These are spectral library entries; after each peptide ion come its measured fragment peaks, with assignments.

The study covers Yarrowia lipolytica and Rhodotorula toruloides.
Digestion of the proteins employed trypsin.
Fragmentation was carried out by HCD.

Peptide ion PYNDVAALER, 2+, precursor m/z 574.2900
120.080 ... 952
129.102 ... 424
136.075 ... 1453 "imm. Y"
145.097 ... 1101
173.092 ... 551
175.118 ... 1506 "y1"
178.313 ... 444
233.128 ... 6260 "a2"
233.164 ... 632
261.123 ... 2549 "b2"
261.158 ... 361
304.162 ... 348 "y2"
329.146 ... 305 "int. NDV"
375.166 ... 988 "b3"
393.141 ... 347 "int. YND"
417.246 ... 423 "y3"
488.283 ... 1195 "y4"
490.193 ... 1702 "b4"
559.319 ... 4053 "y5"
561.263 ... 322 "a5"
565.294 ... 379
565.781 ... 867 "parent-NH3(2+)"
589.262 ... 478 "b5"
600.840 ... 357
619.320 ... 856
656.356 ... 454
658.387 ... 2803 "y6"
690.352 ... 367
704.340 ... 405
773.413 ... 2306 "y7"
774.911 ... 901
830.419 ... 307
870.431 ... 592 "y8-NH3"
887.455 ... 10000 "y8"
898.423 ... 523
905.413 ... 351
915.496 ... 311
950.472 ... 459
1033.497 ... 450 "y9-NH3"
1050.518 ... 5005 "y9"
Match confidence: very strong

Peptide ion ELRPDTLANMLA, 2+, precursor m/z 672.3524
120.080 ... 471
126.837 ... 311
178.324 ... 899
186.086 ... 682 "int. AN"
199.180 ... 307
203.138 ... 1954 "y2"
217.136 ... 302
218.095 ... 353 "int. NM-CO"
246.089 ... 456 "int. NM"
359.175 ... 389 "int. NML"
399.232 ... 623 "b3"
410.212 ... 327
413.226 ... 723 "b7(2+)"
439.741 ... 506 "b8-H2O(2+)"
448.746 ... 1547 "b8(2+)"
497.253 ... 661 "b9-NH3(2+)"
505.767 ... 6475 "b9(2+)"
533.287 ... 350
540.772 ... 400
548.771 ... 362
562.279 ... 710 "b10-H2O(2+)"
571.287 ... 5513 "b10(2+)"
605.312 ... 294
619.324 ... 409
627.826 ... 589 "b11(2+)"
663.374 ... 681
663.836 ... 319 "parent-NH3(2+)"
712.363 ... 714 "b6"
807.434 ... 751 "b7-H2O"
825.447 ... 1660 "b7"
870.391 ... 468
878.464 ... 322 "b8-H2O"
896.483 ... 3179 "b8"
992.508 ... 603 "b9-H2O"
1010.525 ... 10000 "b9"
1011.506 ... 320
1080.548 ... 350
1113.573 ... 1520 "a10"
1123.553 ... 428 "b10-H2O"
1141.566 ... 9023 "b10"
Match confidence: very strong

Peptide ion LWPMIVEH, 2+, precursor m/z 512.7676
141.102 ... 3452
156.076 ... 828 "y1"
185.128 ... 865
185.165 ... 610
187.086 ... 1528
187.107 ... 837
199.180 ... 807
213.160 ... 1646
227.175 ... 1166
229.100 ... 701
268.166 ... 1221
272.176 ... 3435 "a2"
282.181 ... 2037
285.119 ... 822 "y2"
286.140 ... 2145
286.176 ... 3389
296.197 ... 1443
300.171 ... 2744 "b2"
314.207 ... 978
326.244 ... 648
328.186 ... 731
342.196 ... 1290
363.186 ... 5483 "y6(2+)"
371.266 ... 952
381.250 ... 2490
384.188 ... 994 "y3"
385.281 ... 591
395.265 ... 5000
399.217 ... 1417
399.261 ... 3188
413.238 ... 1175
413.279 ... 1041
441.256 ... 750 "int. PMIV"
466.337 ... 580
484.344 ... 663
494.333 ... 1232
497.272 ... 1160 "y4"
570.296 ... 1555 "int. PMIVE"
628.313 ... 869 "y5"
725.364 ... 10000 "y6"
Match confidence: very strong